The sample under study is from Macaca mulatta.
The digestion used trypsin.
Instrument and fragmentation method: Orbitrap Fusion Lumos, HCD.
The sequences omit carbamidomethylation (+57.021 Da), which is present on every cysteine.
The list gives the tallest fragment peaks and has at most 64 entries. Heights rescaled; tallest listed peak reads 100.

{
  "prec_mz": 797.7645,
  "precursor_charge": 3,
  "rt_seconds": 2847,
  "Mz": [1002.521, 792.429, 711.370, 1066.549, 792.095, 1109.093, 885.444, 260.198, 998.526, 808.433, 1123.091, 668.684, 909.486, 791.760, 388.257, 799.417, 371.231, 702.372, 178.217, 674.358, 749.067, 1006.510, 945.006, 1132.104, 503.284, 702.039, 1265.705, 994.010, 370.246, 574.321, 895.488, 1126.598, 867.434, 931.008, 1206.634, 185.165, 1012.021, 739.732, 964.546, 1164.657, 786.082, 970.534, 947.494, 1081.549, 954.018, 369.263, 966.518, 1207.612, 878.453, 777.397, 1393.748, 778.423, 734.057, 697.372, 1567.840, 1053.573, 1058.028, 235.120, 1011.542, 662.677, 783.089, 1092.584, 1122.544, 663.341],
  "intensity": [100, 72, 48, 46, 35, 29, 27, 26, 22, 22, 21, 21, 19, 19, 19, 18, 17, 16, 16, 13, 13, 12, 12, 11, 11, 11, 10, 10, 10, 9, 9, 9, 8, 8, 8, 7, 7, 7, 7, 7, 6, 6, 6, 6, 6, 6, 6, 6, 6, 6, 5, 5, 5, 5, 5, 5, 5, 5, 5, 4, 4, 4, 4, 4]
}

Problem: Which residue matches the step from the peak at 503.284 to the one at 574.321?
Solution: Difference 71.037, in line with alanine (A) (residue mass 71.037).

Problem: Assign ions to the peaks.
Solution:
  260.198 y2
  388.257 y3
  503.284 y4
  574.321 y5
  808.433 y7
  964.546 y8
  1164.657 y10
  1265.705 y11
  1393.748 y12
  947.494 y17++
  1012.021 y18++
  369.263 b3
  885.444 b8
  998.526 b9
  1126.598 b10
  792.429 b14++
  909.486 b16++
  945.006 b17++
  1002.521 b18++
  1066.549 b19++
  1123.091 b20++
  370.246 y3-H2O
  371.231 y3-NH3
  1081.549 y19-NH3++
  867.434 b8-H2O
  994.010 b18-NH3++
  1058.028 b19-NH3++
  185.165 a2
  970.534 a9
  791.760 precursor-H2O+++
  792.095 precursor-NH3+++
  235.120 int. PH

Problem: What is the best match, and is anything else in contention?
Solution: VLRENADSLQTSLRPHADQLK
Reliability: 99%
Not ruled out: none close

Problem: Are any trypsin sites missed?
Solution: Missed sites: 1, after R3.

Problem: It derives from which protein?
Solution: Apolipoprotein A-IV (APOA4, F7FQN6), residues 167 to 187 (not unique: other genes encoding it, 1).

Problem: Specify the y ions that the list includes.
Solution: y2, y3, y4, y5, y7, y8, y10, y11, y12, y17 and y18.